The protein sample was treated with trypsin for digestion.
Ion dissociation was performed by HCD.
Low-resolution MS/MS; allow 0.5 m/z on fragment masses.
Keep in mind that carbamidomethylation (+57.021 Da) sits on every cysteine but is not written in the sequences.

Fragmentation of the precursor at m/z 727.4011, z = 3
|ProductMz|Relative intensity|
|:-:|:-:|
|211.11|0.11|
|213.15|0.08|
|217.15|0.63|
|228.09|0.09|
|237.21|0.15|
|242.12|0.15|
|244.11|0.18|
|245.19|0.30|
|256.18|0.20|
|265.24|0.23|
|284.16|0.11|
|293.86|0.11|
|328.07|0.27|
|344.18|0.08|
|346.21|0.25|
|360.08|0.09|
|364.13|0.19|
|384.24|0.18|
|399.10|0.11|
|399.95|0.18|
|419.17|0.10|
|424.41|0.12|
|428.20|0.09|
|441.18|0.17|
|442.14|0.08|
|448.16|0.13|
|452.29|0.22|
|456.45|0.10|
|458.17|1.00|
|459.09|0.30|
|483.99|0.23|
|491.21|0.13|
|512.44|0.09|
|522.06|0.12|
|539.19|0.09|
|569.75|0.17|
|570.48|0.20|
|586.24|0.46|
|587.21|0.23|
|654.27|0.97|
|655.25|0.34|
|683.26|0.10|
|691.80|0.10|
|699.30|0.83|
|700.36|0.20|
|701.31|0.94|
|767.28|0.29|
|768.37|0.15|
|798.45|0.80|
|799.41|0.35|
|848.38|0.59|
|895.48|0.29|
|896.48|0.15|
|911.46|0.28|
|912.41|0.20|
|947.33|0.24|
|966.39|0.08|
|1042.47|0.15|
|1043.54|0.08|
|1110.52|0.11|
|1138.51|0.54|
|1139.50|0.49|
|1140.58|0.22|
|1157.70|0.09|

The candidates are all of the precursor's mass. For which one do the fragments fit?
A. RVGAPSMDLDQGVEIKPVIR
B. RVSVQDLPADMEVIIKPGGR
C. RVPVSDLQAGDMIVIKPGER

C, i.e. RVPVSDLQAGDMIVIKPGER. Matched b and y ion counts: 11 for A, 10 for B and 26 for C.

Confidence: firm
Identified fragments: 228.09 = a2 | 256.18 = b2 | 384.24 = b7++ | 441.18 = y4-NH3 | 448.16 = b8++ | 452.29 = b4 | 456.45 = y8++ | 458.17 = y4 | 459.09 = y4 iso1 | 483.99 = b9++ | 512.44 = b10++ | 539.19 = b5 | 569.75 = b11++ | 586.24 = y5 | 587.21 = y5 iso1 | 654.27 = b6 | 655.25 = b6 iso1 | 691.80 = b13++ | 699.30 = y6 | 700.36 = y6 iso1 | 767.28 = b7 | 768.37 = b7 iso1 | 798.45 = y7 | 799.41 = y7 iso1 | 895.48 = b8 | 896.48 = b8 iso1 | 911.46 = y8 | 912.41 = y8 iso1 | 966.39 = b9 | 1042.47 = y9 | 1043.54 = y9 iso1 | 1138.51 = b11 | 1139.50 = b11 iso1 | 1157.70 = y10